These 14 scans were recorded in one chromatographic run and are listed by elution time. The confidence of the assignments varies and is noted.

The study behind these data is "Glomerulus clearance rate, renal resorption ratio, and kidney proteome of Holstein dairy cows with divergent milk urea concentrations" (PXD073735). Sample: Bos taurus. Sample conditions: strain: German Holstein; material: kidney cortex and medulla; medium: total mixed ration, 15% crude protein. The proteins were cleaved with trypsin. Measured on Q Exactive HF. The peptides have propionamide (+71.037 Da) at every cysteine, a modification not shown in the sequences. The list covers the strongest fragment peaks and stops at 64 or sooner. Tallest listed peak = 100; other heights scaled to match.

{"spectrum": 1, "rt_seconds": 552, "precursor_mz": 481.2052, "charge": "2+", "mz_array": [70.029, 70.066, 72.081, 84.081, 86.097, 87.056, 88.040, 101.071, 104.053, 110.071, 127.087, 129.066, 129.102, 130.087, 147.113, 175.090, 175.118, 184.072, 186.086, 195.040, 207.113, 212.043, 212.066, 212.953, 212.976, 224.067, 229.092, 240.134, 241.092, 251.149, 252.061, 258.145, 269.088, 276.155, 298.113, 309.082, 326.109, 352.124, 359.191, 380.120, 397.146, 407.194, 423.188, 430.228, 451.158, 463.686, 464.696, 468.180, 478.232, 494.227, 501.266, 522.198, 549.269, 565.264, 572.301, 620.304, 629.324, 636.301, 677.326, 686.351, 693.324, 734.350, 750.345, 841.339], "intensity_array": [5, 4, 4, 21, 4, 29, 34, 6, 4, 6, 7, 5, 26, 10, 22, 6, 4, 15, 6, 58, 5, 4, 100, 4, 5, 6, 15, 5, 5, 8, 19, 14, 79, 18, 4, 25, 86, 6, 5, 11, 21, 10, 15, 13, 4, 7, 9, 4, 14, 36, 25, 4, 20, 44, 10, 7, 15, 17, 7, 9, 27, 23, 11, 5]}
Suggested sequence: NN(-17.03)GGAAAM(+15.99)EK (long shot) or N(-17.03)NGGAAAM(+15.99)EK (long shot)
These differ only in where the modification sits.
Fragment ions under the best match:
mz,ion
84.081,imm K-NH3
87.056,a1+
101.071,internal-GA-CO
104.053,imm M
129.066,internal-GA
129.102,y1-H2O+
130.087,y1-NH3+
147.113,y1+
184.072,a2+
186.086,internal-GGA
195.040,b2-NH3+
212.066,b2+
241.092,a3+
252.061,b3-NH3+
258.145,y2-H2O+
269.088,b3+
276.155,y2+
298.113,a4+
309.082,b4-NH3+
326.109,b4+
359.191,y3-CH4SO+
380.120,b5-NH3+
397.146,b5+
423.188,y3+
430.228,y4-CH4SO+
451.158,b6-NH3+
468.180,b6+
494.227,y4+
501.266,y5-CH4SO+
522.198,b7-NH3+
565.264,y5+
572.301,y6-CH4SO+
629.324,y7-CH4SO+
636.301,y6+
686.351,y8-CH4SO+
693.324,y7+
750.345,y8+

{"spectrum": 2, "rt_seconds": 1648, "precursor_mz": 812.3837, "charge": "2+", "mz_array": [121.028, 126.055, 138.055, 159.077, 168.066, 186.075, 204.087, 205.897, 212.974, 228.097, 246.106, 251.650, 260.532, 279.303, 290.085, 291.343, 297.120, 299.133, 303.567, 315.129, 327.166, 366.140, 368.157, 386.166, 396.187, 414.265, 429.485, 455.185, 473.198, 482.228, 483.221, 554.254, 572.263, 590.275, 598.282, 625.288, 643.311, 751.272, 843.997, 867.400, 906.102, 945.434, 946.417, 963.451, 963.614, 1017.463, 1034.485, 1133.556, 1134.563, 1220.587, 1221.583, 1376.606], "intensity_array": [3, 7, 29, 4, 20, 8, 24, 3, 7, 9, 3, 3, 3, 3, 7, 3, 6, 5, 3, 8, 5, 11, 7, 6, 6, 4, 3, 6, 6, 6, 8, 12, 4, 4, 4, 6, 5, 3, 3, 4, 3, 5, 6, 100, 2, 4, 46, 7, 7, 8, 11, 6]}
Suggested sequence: SSASASVAPPSSYQER (very likely)
Mass error: -0.5 ppm
Intensity explained: 51%
Bonds covered: 5 of 15
Fragment ions:
mz,ion
159.077,internal-SA
228.097,b3-H2O+
246.106,b3+
315.129,b4-H2O+
386.166,b5-H2O+
473.198,b6-H2O+
482.228,y8++
572.263,b7-H2O+
590.275,b7+
945.434,y8-H2O+
946.417,y8-NH3+
963.451,y8+
1017.463,y9-NH3+
1034.485,y9+
1133.556,y10+
1134.563,y10+ isotope
1220.587,y11+
1221.583,y11+ isotope

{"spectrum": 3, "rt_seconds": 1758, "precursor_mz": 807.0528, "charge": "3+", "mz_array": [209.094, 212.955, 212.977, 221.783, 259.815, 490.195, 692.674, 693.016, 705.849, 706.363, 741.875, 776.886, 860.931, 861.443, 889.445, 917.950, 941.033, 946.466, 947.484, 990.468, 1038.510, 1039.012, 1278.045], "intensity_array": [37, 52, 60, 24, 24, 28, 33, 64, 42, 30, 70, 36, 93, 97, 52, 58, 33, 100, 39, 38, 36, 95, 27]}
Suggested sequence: EPDPSGGGPAAAGGAPAATEEAQRPR via the M+2 peak (very likely)
Intensity explained: 50%
Bonds covered: 7 of 25
Fragment ions:
mz,ion
209.094,b2-H2O+
692.674,y23+++
705.849,y14++
776.886,y16++
860.931,y18++
889.445,y19++
917.950,y20++
946.466,y21++
1038.510,y23++
1039.012,y23++ isotope

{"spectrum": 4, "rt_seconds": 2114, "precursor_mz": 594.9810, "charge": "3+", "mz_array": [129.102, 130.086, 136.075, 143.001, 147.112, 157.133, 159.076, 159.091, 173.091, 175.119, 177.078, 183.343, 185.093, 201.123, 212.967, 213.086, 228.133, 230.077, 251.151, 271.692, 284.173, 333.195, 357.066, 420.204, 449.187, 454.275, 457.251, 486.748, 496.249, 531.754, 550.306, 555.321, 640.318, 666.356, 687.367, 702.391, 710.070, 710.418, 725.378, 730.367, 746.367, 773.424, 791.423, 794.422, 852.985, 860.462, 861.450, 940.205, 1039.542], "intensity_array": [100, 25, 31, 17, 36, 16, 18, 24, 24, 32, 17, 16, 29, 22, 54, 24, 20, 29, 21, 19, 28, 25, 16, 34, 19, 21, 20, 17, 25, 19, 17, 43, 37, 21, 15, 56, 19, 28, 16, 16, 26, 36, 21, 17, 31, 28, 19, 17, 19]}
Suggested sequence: NSIHTIQQSAFTGLHK via the M+1 peak (near certain)
Intensity explained: 35%
Bonds covered: 9 of 15
Fragment ions:
mz,ion
129.102,y1-H2O+
130.086,y1-NH3+
147.112,y1+
284.173,y2+
454.275,y4+
496.249,b9-H2O++
555.321,y5+
666.356,b6+
702.391,y6+
725.378,y13-H2O++
773.424,y7+
794.422,b7+
860.462,y8+

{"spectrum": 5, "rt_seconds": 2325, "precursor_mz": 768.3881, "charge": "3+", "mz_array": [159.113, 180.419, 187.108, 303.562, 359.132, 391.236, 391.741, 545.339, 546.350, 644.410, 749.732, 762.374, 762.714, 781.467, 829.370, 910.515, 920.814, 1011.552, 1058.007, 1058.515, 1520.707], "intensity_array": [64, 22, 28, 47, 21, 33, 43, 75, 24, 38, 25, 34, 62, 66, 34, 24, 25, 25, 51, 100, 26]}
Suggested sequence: SVGCDRPINYNTEHVGTVLR via the M+2 peak (very likely)
Intensity explained: 67%
Bonds covered: 6 of 19
Fragment ions:
mz,ion
159.113,a2+
187.108,b2+
391.236,y7++
391.741,y7++ isotope
545.339,y5+
644.410,y6+
781.467,y7+
829.370,b14++
910.515,y8+
1011.552,y9+
1058.007,y18++
1058.515,y18++ isotope

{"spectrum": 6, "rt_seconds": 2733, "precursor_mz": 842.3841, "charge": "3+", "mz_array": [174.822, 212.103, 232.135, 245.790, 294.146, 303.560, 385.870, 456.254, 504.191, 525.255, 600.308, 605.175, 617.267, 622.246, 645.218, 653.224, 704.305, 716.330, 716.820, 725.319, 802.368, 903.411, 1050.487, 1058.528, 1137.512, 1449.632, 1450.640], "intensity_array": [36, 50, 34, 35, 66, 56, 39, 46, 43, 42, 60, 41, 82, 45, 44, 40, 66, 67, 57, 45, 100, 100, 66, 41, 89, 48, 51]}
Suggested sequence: M(+15.99)QNNLSPSVSPNTSFTSDGSPSPR via the M+2 peak (likely) or M(+15.99)QNNLSPSVSPN(+0.98)TSFTSDGSPSPR via the M+1 peak (long shot)
Deamidation and a 13C precursor both add about 1 Da.
Fragment ions under the best match:
mz,ion
212.103,b2-CH4SO+
456.254,y4+
504.191,b4+
600.308,y6+
617.267,b5+
704.305,b6+
716.330,y14-H2O++
716.820,y14-NH3++
725.319,y14++
802.368,y8+
903.411,y9+
1050.487,y10+
1137.512,y11+
1449.632,y14+
1450.640,y14+ isotope

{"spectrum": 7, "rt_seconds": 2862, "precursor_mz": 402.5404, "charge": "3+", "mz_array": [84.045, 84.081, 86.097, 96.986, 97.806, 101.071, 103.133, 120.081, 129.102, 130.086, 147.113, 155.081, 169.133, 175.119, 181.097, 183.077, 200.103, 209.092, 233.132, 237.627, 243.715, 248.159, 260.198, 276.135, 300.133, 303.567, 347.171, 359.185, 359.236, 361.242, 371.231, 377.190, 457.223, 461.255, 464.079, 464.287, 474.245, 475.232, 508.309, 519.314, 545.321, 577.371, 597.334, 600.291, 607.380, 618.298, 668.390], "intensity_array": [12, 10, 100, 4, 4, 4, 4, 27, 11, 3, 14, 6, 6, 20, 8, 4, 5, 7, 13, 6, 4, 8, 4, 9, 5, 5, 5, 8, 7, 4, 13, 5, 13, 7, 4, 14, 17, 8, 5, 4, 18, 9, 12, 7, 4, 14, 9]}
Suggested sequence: QAFQIGSPW(+15.99)R (likely)
Fragment ions:
mz,ion
84.045,imm Q-NH3
86.097,imm L/I
101.071,a1+
120.081,imm F
175.119,y1+
183.077,b2-NH3+
200.103,b2+
237.627,y3++
276.135,internal-FQ
300.133,internal-PW(+15.99)
347.171,b3+
359.185,y2-H2O+
377.190,y2+
457.223,b4-H2O+
474.245,y3+
475.232,b4+
600.291,y5-H2O+
618.298,y5+

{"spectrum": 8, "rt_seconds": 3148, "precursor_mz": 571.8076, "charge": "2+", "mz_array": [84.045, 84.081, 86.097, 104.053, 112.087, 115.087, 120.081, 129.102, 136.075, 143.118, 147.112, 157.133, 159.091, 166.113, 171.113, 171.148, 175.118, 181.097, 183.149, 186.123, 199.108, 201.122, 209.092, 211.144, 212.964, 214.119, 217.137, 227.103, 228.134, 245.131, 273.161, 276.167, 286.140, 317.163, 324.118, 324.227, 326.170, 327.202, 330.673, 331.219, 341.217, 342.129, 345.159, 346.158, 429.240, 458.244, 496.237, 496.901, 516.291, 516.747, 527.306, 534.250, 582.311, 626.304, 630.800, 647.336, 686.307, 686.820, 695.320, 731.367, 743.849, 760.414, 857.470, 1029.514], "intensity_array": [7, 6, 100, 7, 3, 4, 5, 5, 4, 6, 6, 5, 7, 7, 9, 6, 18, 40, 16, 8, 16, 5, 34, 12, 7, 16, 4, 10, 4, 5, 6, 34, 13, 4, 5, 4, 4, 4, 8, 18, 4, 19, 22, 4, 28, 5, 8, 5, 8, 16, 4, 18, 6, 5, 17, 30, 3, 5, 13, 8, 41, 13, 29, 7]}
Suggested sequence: IGDPLLE(+14.02)DTR (likely) or IGDPLLED(+14.02)TR (long shot)
These differ only in where the modification sits.
Fragment ions under the best match:
mz,ion
86.097,imm L/I
112.087,imm R-NH3
143.118,a2+
171.113,b2+
175.118,y1+
276.167,y2+
286.140,b3+
324.227,internal-PLL
326.170,internal-DPL
429.240,y7++
534.250,y4+
582.311,internal-PLLE(+14.02)D
647.336,y5+
760.414,y6+
857.470,y7+
1029.514,y9+

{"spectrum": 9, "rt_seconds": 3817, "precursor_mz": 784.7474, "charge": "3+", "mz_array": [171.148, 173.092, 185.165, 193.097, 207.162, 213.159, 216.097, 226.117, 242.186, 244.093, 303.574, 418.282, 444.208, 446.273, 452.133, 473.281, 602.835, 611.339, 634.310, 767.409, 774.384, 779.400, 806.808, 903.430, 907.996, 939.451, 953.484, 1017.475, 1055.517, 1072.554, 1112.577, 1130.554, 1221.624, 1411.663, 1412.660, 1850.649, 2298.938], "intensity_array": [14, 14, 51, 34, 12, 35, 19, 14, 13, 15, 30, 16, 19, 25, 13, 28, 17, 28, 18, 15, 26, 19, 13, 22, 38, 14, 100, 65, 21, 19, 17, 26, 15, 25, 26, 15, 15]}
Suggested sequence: KLGFPGVQIGSHINEWDLNAR via the M+1 peak (very likely)
Intensity explained: 52%
Bonds covered: 9 of 20
Fragment ions:
mz,ion
216.097,internal-NE-CO
242.186,b2+
244.093,internal-NE
418.282,a4+
446.273,b4+
473.281,y4+
611.339,b12++
634.310,y10++
774.384,y6+
903.430,y7+
953.484,y17++
1017.475,y8+
1055.517,y19++
1130.554,y9+
1411.663,y12+
1412.660,y12+ isotope

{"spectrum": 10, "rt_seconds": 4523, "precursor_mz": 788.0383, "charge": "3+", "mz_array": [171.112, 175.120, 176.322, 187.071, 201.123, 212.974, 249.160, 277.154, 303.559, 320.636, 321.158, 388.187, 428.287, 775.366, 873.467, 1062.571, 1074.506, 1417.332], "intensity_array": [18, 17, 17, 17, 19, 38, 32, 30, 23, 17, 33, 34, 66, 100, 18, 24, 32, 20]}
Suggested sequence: LYVTYFGGDEAAGLEPDLECK via the M+1 peak (toss-up)
Fragment ions:
mz,ion
171.112,internal-GL
201.123,internal-VT
249.160,a2+
277.154,b2+
321.158,y2+
388.187,y6++
775.366,y6+
1074.506,y9+

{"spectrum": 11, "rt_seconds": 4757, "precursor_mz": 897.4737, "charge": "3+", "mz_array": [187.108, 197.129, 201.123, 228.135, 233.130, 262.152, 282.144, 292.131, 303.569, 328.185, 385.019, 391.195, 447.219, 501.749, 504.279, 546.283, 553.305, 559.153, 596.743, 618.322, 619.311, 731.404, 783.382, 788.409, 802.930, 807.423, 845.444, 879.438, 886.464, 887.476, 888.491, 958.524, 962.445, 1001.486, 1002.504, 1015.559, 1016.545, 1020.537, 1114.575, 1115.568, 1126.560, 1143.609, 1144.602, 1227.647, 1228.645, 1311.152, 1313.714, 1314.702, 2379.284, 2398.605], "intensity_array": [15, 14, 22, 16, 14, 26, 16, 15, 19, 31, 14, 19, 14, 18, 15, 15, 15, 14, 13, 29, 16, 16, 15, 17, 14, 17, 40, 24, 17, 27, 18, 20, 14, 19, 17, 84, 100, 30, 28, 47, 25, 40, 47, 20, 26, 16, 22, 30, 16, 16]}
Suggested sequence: KLSQTAEQDLIM(+15.99)GLQGLNLNLESR via the M+3 peak (very likely)
Intensity explained: 35%
Bonds covered: 14 of 23
Fragment ions:
mz,ion
262.152,y2+
391.195,y3+
504.279,y4+
618.322,y5+
731.404,y6+
845.444,y7+
886.464,b8+
958.524,y8+
1001.486,b9+
1015.559,y9+
1114.575,b10+
1143.609,y10+
1227.647,b11+
1228.645,b11+ isotope
1313.714,y12+

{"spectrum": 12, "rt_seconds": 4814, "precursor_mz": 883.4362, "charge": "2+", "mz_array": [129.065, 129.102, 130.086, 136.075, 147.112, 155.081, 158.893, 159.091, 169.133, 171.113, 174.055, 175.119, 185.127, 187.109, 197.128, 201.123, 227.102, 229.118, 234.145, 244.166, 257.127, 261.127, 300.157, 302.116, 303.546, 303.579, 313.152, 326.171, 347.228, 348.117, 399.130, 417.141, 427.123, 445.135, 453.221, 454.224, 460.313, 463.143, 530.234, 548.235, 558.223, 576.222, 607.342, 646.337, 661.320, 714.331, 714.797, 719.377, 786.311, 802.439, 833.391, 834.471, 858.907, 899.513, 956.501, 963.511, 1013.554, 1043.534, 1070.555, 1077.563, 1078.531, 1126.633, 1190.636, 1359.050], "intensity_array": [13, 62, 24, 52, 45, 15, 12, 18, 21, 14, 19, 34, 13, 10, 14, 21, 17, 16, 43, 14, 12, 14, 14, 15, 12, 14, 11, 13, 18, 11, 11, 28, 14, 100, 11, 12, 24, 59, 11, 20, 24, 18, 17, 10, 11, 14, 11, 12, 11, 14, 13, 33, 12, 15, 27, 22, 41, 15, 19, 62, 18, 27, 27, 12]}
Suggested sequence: EW(+31.99)DLLNENIM(+15.99)LLSK (very likely)
Mass error: -1.4 ppm
Intensity explained: 52%
Bonds covered: 11 of 13
Fragment ions:
mz,ion
129.102,y1-H2O+
130.086,y1-NH3+
147.112,y1+
159.091,imm W
234.145,y2+
347.228,y3+
348.117,b2+
445.135,b3-H2O+
460.313,y4+
463.143,b3+
548.235,a4+
558.223,b4-H2O+
576.222,b4+
607.342,y5+
786.311,b6-NH3+
834.471,y7+
899.513,y8-CH4SO+
963.511,y8+
1013.554,y9-CH4SO+
1077.563,y9+
1126.633,y10-CH4SO+
1190.636,y10+

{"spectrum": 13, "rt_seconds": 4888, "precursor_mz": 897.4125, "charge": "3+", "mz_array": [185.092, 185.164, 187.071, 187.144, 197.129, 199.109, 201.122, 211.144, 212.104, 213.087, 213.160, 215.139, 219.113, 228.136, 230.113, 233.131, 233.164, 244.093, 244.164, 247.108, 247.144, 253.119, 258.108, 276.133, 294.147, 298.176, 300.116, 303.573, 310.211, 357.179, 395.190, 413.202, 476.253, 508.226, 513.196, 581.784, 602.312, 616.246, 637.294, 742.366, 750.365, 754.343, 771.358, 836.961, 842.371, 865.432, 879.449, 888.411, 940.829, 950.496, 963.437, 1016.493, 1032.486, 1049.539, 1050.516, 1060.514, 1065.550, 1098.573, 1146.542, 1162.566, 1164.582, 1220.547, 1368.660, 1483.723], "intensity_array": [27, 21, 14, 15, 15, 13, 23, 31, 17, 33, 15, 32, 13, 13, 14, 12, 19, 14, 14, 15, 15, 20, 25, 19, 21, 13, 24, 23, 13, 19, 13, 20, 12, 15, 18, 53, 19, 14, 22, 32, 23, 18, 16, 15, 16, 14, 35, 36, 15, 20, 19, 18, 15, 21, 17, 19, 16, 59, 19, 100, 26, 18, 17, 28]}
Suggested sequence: VFQTYDPEDN(+0.98)GFIPDSLLEDVM(+15.99)K via the M+1 peak (very likely)
Intensity explained: 26%
Bonds covered: 8 of 22
Fragment ions:
mz,ion
247.144,b2+
294.147,y2+
413.202,internal-IPDS
476.253,b4+
581.784,y10++
637.294,y5+
750.365,y6+
754.343,b6+
950.496,y8+
1098.573,y10-CH4SO+
1162.566,y10+

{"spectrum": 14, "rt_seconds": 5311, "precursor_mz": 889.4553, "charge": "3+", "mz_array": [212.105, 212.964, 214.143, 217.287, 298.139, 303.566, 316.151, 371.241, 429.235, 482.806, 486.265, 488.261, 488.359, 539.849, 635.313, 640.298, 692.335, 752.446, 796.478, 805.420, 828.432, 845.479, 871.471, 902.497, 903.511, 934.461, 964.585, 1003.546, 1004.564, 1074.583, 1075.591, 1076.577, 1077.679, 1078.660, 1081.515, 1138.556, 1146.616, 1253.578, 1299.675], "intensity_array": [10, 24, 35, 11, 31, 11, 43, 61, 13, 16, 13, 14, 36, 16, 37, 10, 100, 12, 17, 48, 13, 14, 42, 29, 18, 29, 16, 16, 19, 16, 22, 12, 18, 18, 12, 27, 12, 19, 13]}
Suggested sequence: DSLIQSLATQLELDGFELGPFSER via the M+1 peak (very likely)
Intensity explained: 39%
Bonds covered: 9 of 23
Fragment ions:
mz,ion
298.139,b3-H2O+
316.151,b3+
429.235,b4+
635.313,y5+
692.335,y6+
805.420,y7+
934.461,y8+
1138.556,y10+
1253.578,y11+
1299.675,b12+